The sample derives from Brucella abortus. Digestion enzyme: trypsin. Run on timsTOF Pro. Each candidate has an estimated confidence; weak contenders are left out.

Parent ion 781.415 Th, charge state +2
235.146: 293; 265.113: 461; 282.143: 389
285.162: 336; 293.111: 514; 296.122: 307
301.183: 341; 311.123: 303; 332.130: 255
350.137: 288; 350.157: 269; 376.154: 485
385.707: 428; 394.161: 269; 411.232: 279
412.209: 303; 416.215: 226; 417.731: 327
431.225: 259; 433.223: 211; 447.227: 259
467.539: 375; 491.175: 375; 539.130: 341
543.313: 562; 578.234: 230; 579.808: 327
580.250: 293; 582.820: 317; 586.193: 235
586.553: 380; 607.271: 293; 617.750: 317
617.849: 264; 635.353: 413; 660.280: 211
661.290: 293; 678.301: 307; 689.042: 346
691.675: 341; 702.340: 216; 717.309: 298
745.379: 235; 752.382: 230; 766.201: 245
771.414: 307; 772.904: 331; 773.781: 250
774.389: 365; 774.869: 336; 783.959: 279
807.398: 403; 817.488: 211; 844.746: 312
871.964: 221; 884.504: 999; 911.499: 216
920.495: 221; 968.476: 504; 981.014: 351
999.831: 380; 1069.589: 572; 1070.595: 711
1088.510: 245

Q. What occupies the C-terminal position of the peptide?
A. K, that is, lysine.

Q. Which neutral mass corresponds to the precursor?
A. A neutral mass of 1560.815 Da follows from (m/z − 1.00728) × 2.

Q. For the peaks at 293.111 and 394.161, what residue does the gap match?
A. Between the peaks lies a gap of 101.050, matching threonine (T), for which the residue mass is 101.048.

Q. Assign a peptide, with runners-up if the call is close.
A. YETVNALDLLEPGK - 99%

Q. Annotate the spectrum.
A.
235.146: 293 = ?; 265.113: 461 = a2; 282.143: 389 = ?
285.162: 336 = ?; 293.111: 514 = b2; 296.122: 307 = ?
301.183: 341 = y3; 311.123: 303 = ?; 332.130: 255 = ?
350.137: 288 = ?; 350.157: 269 = ?; 376.154: 485 = b3-H2O
385.707: 428 = ?; 394.161: 269 = b3; 411.232: 279 = ?
412.209: 303 = y4-H2O; 416.215: 226 = ?; 417.731: 327 = ?
431.225: 259 = ?; 433.223: 211 = ?; 447.227: 259 = ?
467.539: 375 = ?; 491.175: 375 = ?; 539.130: 341 = ?
543.313: 562 = y5; 578.234: 230 = ?; 579.808: 327 = ?
580.250: 293 = ?; 582.820: 317 = ?; 586.193: 235 = ?
586.553: 380 = ?; 607.271: 293 = b5; 617.750: 317 = ?
617.849: 264 = ?; 635.353: 413 = y12^2; 660.280: 211 = ?
661.290: 293 = b6-NH3; 678.301: 307 = b6; 689.042: 346 = ?
691.675: 341 = ?; 702.340: 216 = ?; 717.309: 298 = ?
745.379: 235 = ?; 752.382: 230 = ?; 766.201: 245 = ?
771.414: 307 = y7; 772.904: 331 = precursor-NH3^2; 773.781: 250 = ?
774.389: 365 = ?; 774.869: 336 = ?; 783.959: 279 = ?
807.398: 403 = ?; 817.488: 211 = ?; 844.746: 312 = ?
871.964: 221 = ?; 884.504: 999 = y8; 911.499: 216 = ?
920.495: 221 = ?; 968.476: 504 = ?; 981.014: 351 = ?
999.831: 380 = ?; 1069.589: 572 = y10; 1070.595: 711 = y10 M+1
1088.510: 245 = ?